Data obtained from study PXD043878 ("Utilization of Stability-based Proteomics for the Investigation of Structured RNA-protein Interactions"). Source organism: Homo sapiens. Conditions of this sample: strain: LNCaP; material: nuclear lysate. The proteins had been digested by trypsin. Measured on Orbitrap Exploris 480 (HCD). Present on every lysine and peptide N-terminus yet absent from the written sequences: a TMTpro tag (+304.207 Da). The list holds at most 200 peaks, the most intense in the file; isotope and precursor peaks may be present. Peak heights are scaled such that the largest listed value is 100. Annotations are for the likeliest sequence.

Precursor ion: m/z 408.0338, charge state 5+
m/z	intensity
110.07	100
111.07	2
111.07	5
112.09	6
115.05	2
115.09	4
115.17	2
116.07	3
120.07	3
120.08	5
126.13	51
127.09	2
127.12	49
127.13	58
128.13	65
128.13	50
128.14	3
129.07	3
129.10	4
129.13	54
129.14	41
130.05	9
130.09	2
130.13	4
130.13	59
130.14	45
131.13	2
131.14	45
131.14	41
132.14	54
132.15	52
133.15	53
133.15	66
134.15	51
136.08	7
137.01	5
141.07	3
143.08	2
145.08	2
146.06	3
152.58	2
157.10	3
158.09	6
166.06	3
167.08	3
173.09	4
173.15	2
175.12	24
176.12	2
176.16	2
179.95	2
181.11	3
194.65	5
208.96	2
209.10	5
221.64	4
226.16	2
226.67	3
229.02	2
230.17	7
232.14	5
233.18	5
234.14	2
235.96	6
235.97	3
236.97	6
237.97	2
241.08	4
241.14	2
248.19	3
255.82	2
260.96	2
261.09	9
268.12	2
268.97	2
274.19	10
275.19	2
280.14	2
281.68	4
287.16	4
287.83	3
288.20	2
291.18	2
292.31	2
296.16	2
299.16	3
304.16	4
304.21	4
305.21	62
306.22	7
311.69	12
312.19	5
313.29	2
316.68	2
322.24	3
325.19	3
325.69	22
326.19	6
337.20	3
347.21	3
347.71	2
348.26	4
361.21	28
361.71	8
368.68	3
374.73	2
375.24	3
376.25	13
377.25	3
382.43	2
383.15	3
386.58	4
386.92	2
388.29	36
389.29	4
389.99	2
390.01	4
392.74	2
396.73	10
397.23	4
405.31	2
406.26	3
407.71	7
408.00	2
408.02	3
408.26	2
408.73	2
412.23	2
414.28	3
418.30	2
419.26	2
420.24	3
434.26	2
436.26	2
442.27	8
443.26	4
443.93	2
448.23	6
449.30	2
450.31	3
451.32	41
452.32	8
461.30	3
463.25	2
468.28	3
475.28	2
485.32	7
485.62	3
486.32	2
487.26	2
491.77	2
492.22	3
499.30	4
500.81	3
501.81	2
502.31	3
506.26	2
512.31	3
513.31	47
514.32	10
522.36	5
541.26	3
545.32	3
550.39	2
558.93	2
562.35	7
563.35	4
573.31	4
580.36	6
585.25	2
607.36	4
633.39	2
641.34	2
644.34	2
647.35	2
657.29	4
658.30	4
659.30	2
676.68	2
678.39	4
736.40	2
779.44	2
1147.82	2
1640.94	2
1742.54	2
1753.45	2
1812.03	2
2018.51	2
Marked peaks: y1 +K at 451.32, y1^2 at 226.16, y2 +E at 580.36, b1 +A at 376.25, b2 +H at 513.31, b3^2 +H at 325.69, b4^2 +A at 361.21, b4^3 at 241.14, b5^2 +A at 396.73, b6^2 +C at 448.23, b6^3 at 299.16, b7^3 +K at 443.26, y2-H2O at 562.35, y2-H2O^2 at 281.68, b3-H2O^2 at 316.68, a1 at 348.26, a2 at 485.32, internal AA-CO at 115.09, internal AA at 143.08, internal HA-CO at 181.11, internal HA at 209.10, internal HAA at 280.14, internal HAAC at 383.15, internal ACK at 607.36, internal AACK at 678.39, internal ACKE at 736.40, imm. H at 110.07, tag ion at 305.21, tag reporter at 126.13, tag reporter at 127.12, tag reporter at 127.13, tag reporter at 128.13, tag reporter at 128.13, tag reporter at 128.14, tag reporter at 129.13, tag reporter at 129.14, tag reporter at 130.13, tag reporter at 130.13, tag reporter at 130.14, tag reporter at 131.13, tag reporter at 131.14, tag reporter at 131.14, tag reporter at 132.14, tag reporter at 132.15, tag reporter at 133.15, tag reporter at 133.15, tag reporter at 134.15, imm. H M+1 at 111.07, tag ion M+1 at 306.22, b3^2 M+1 at 326.19, b4^2 M+1 at 361.71, b1 M+1 at 377.25, b5^2 M+1 at 397.23, y1 M+1 at 452.32, a2 M+1 at 486.32, b2 M+1 at 514.32, y2-H2O M+1 at 563.35
Likeliest peptide: AHHAACKEEK
Chance of being right: 0.99
PTMs: only the fixed ones | Precursor mass error: -6.3 ppm | Share of listed intensity explained: 74% | Bond coverage: 9 of 9 | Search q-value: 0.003 | Source protein: Protein kinase C and casein kinase substrate in neurons protein 2 (PACSIN2, Q9UNF0) | Residues: 158-167